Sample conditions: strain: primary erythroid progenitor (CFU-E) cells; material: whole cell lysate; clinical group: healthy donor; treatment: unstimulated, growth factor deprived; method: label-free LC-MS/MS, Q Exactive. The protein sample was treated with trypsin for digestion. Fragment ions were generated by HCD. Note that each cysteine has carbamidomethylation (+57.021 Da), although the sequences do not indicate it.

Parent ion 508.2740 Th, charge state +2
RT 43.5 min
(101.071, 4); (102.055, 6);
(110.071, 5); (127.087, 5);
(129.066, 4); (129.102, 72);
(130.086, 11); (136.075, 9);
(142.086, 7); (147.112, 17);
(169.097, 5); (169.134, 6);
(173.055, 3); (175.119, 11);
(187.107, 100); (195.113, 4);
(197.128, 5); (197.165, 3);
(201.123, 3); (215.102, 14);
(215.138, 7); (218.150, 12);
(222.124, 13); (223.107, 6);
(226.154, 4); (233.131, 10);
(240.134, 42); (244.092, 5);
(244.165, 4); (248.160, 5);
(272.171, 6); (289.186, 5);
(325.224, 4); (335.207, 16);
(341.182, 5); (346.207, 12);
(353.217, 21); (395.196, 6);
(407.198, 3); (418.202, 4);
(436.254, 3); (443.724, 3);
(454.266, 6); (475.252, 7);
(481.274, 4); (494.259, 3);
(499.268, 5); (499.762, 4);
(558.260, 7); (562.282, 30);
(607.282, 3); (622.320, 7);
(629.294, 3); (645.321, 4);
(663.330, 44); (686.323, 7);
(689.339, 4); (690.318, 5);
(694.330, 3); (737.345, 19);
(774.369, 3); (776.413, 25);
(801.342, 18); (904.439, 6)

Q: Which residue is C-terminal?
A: K, that is, lysine.

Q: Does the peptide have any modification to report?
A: Yes, this peptide carries cyclisation to pyroglutamate on the N-terminus.

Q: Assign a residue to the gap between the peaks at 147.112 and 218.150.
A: Here the gap is 71.038, a match for alanine (A) with its residue mass of 71.037.

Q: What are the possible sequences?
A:
#1 (pyro)-QKLTSEGAAK (confidence 99%)

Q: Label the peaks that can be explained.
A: immonium Q at 101.071; immonium E at 102.055; internal-GA at 129.066; y1-H2O at 129.102; y1-NH3 at 130.086; y1 at 147.112; internal-LT-H2O at 197.128; y2-NH3 at 201.123; internal-LT at 215.138; y2 at 218.150; b2-H2O at 222.124; b2-NH3 at 223.107; b2 at 240.134; y3 at 289.186; a3 at 325.224; b3-H2O at 335.207; y4 at 346.207; b3 at 353.217; b4-H2O at 436.254; b4 at 454.266; y5 at 475.252; precursor-H2O++ at 499.268; precursor-NH3++ at 499.762; y6 at 562.282; y7-H2O at 645.321; y7 at 663.330; y8 at 776.413

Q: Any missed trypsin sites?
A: 1: after K2.

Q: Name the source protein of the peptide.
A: Centromere protein V (CENPV, Q7Z7K6), residues 125 to 134.